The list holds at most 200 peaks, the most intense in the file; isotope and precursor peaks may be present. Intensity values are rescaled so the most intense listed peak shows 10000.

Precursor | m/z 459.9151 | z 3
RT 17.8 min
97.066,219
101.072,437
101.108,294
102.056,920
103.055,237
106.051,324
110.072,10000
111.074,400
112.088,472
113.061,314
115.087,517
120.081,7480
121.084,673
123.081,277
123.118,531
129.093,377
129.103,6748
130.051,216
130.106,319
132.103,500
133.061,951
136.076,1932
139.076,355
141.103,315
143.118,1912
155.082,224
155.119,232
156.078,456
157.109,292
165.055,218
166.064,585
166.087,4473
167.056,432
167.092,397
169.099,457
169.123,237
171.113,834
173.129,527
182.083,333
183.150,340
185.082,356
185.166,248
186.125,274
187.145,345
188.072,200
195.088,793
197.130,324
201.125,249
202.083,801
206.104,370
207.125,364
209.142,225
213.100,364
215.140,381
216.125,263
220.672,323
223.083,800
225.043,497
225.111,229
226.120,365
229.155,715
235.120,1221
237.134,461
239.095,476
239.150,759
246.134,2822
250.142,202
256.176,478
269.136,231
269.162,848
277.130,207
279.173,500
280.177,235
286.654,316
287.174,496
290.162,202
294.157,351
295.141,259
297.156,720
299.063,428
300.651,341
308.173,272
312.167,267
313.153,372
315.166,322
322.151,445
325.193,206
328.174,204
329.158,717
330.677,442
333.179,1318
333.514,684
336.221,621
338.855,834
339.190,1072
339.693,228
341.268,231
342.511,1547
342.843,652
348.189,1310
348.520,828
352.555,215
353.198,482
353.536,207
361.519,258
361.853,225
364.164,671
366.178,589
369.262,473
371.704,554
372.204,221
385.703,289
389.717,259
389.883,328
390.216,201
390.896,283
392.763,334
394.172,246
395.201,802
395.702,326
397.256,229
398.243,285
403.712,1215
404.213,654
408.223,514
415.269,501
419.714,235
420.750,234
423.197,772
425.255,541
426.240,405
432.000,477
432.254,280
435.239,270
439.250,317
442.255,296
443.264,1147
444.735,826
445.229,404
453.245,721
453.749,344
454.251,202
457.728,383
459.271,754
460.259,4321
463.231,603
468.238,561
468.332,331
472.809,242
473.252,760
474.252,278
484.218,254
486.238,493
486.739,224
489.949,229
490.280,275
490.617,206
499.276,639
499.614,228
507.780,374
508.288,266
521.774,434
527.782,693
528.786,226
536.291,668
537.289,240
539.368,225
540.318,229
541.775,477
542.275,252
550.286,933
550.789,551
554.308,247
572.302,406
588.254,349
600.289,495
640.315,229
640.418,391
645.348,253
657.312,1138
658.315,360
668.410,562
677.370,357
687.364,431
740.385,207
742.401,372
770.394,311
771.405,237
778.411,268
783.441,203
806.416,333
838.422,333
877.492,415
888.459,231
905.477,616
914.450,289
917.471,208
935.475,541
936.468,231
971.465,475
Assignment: KGGSIPHEVHGLF
Confidence in the match: almost certain, 99%
PTMs: none | Chemical formula: C63H96N18O17 | Calculated monoisotopic mass: 1376.7201 Da | Backbone bonds with an ion: 9 of 12 | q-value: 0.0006 | Species: Nitrospira moscoviensis | Order not shown by the fragments: K1-G2, G3-I5
Fragment ions: 110.07 [immonium H] | 120.08 [immonium F] | 166.09 [y1] | 403.71 [b8²⁺] | 443.26 [b5] | 657.31 [int(PHEVHG)] | 339.19 [b7²⁺] | 550.29 [b11²⁺] | 102.06 [immonium E] | 444.74 [b9-NH3²⁺] | 395.20 [b8-NH3²⁺] | 202.08 [int(GGS)] | 423.20 [int(EVHG)] | 473.25 [y4] | 453.25 [b9²⁺] | 121.08 [immonium F M+1] | 364.16 [int(PHE)] | 404.21 [b8²⁺ M+1] | 905.48 [b9] | 463.23 [int(PHEV)] | 366.18 [int(HEV)] | 468.24 [y8²⁺] | 550.79 [b11²⁺ M+1] | 425.26 [b5-H2O] | 935.48 [y8] | 415.27 [a5] | 279.17 [y2] | 600.29 [int(PHEVH)] | 541.78 [b11-NH3²⁺] | 169.10 [b2-NH3] | 330.68 [b7-NH3²⁺] | 521.77 [b10²⁺] | 877.49 [a9] | 426.24 [b5-NH3] | 111.07 [immonium H M+1] | 167.09 [y1 M+1] | 313.15 [b4-NH3] | 226.12 [b3-NH3] | 658.32 [int(PHEVHG) M+1] | 677.37 [b7] | 294.16 [int(VHG)] | 453.75 [b9²⁺ M+1] | 806.42 [b8] | 838.42 [y7] | 395.70 [b8-NH3²⁺ M+1] | 315.17 [int(GGSI)] | 101.11 [a1] | 474.25 [y4 M+1] | 186.13 [b2] | 308.17 [int(HGL)] | 312.17 [b4-H2O] | 542.28 [b11-NH3²⁺ M+1] | 419.71 [y7²⁺] | 888.46 [b9-NH3] | 540.32 [b6] | 339.69 [b7²⁺ M+1] | 917.47 [y8-H2O] | 454.25 [b9²⁺ M+2]

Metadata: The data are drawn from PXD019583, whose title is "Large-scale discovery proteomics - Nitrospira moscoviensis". In terms of species, the sample is from Nitrospira moscoviensis. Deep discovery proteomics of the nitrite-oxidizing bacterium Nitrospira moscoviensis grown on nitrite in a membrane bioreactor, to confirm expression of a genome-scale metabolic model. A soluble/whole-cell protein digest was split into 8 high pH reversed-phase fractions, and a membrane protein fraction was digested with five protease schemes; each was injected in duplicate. Experimental condition: strain: M-1; genome: NZ_CP011801.1; material: cells; medium: NOB mineral salts medium with nitrite; setting: membrane bioreactor, steady state; extract: membrane protein fraction (DDM solubilised). The peptides result from digestion with chymotrypsin. Which instrument? Q Exactive.